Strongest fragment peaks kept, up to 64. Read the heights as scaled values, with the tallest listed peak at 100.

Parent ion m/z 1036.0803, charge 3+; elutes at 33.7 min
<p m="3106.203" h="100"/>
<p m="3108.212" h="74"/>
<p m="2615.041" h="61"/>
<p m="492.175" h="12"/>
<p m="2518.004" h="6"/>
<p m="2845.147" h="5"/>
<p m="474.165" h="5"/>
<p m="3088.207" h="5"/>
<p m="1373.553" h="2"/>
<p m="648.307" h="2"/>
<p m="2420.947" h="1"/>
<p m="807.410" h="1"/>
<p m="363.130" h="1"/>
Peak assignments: {"y5+": 648.307, "y21+": 2420.947, "y22+ +P": 2518.004, "y23+ +P": 2615.041, "y25+ +TE": 2845.147, "b3+ +TC(cam)T": 363.130, "b4+ +E": 492.175, "b4-H2O+": 474.165, "precursor+": 3106.203}
Likeliest peptide: TC(cam)TEPPPTC(cam)GSSC(cam)EGPSEEEEHC(cam)VVDR
Match probability: 60%
Other candidates: other (40%)
Observed mass: 3105.219 Da

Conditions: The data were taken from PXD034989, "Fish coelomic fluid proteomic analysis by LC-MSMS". Digested with trypsin. The data come from timsTOF Pro.